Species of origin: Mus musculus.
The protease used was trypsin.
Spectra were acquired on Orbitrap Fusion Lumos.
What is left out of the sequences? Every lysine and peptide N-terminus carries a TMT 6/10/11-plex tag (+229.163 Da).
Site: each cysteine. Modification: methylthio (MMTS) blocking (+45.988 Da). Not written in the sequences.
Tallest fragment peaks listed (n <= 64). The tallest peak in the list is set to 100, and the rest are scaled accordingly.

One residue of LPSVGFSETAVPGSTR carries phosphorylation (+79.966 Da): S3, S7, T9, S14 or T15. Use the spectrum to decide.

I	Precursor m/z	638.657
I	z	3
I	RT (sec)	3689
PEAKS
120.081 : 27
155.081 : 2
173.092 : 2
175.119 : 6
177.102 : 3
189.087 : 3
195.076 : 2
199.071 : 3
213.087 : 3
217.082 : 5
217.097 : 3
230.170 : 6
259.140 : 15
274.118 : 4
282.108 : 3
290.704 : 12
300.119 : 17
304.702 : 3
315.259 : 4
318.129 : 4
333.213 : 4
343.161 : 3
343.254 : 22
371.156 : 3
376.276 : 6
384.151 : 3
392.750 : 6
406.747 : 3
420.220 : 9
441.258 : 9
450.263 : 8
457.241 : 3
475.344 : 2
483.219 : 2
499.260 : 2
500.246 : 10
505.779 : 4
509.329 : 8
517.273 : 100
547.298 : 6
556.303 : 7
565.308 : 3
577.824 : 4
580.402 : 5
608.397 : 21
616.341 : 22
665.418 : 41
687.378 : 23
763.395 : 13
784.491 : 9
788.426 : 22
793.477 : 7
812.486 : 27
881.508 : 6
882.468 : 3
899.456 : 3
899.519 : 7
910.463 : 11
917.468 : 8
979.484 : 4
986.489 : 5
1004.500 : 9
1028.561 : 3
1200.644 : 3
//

The site turns out to be S3: LPS(+79.97)VGFSETAVPGSTR. Evidence: b5 at 763.395, b6 at 910.463 and y10 at 1004.500. Fits S3. Does not fit S7. Ion evidence (b5 at 763.395, y8 at 788.426 and b6 at 910.463) fits S3, not T9. Ion(s) y5 at 517.273, y7 at 687.378 and y8 at 788.426: match for S3, no match for S14.

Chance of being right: 0.99
Peak identities: 120.081 [imm F], 155.081 [internal PG], 173.092 [internal TA], 175.119 [y1], 189.087 [internal ST], 199.071 [internal SE-H2O], 217.082 [internal SE], 230.170 [whole tag], 259.140 [y5^2+], 300.119 [internal SET-H2O], 315.259 [a1], 318.129 [internal SET], 343.161 [internal PGST], 343.254 [b1], 420.220 [y4], 499.260 [y5-H2O], 500.246 [y5-NH3], 509.329 [b3-H3PO4], 517.273 [y5], 608.397 [b4-H3PO4], 616.341 [y6], 665.418 [b5-H3PO4], 687.378 [y7], 763.395 [b5], 788.426 [y8], 812.486 [b6-H3PO4], 882.468 [a6], 899.456 [y9-H2O], 899.519 [b7-H3PO4], 910.463 [b6], 917.468 [y9], 979.484 [b7-H2O], 986.489 [y10-H2O], 1004.500 [y10], 1028.561 [b8-H3PO4], 1200.644 [b10-H3PO4]